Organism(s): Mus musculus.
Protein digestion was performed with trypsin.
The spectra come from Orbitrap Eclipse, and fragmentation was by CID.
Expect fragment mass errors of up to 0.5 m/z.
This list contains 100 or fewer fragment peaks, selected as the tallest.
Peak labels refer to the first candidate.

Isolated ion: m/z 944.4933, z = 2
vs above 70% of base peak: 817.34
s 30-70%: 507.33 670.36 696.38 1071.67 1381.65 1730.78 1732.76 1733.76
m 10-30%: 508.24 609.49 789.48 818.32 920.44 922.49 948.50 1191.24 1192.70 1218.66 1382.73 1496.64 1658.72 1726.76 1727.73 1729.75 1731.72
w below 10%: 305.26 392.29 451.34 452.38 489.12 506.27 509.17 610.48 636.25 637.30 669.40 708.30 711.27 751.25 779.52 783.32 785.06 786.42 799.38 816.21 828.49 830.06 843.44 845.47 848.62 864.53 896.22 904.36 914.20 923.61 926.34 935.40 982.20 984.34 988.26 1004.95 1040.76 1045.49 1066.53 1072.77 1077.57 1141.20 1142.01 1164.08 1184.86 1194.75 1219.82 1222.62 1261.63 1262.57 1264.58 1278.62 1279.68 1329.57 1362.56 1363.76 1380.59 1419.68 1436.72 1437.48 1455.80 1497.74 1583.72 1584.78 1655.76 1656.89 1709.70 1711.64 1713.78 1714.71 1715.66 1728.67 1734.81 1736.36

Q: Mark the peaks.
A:
- y_1 +K[TMTpro], 451.34
- y_3 +TG, 609.49
- y_4 +S, 696.38
- y_5 +F, 843.44
- y_7 +MP, 1071.67
- y_8 +F, 1218.66
- y_9 +Y, 1381.65
- y_10 +D, 1496.64
- b_1 +[TMTpro]-S, 392.29
- b_2 +D, 507.33
- b_3 +Y, 670.36
- b_4 +F, 817.34
- b_5 +M, 948.50
- b_6 +P, 1045.49
- b_7 +F, 1192.70
- b_8 +S, 1279.68
- b_9 +T, 1380.59
- y_6-H2O, 922.49
- b_4-H2O, 799.38
- b_8-H2O, 1261.63
- b_9-H2O, 1362.56
- b_10-H2O, 1419.68
- a_4, 789.48
- a_5, 920.44
- parent-H2O(2+), 935.40
- y_1+i, 452.38
- y_3+i, 610.48
- b_4+i, 818.32
- y_7+i, 1072.77
- y_8+i, 1219.82
- b_8-H2O+i, 1262.57
- y_9+i, 1382.73
- y_10+i, 1497.74

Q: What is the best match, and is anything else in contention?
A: [TMTpro]-SDYFMPFSTGK[TMTpro]
P(correct): 99%
Alternatives: n/a

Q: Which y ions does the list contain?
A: y1, y3, y4, y5, y7, y8, y9 and y10.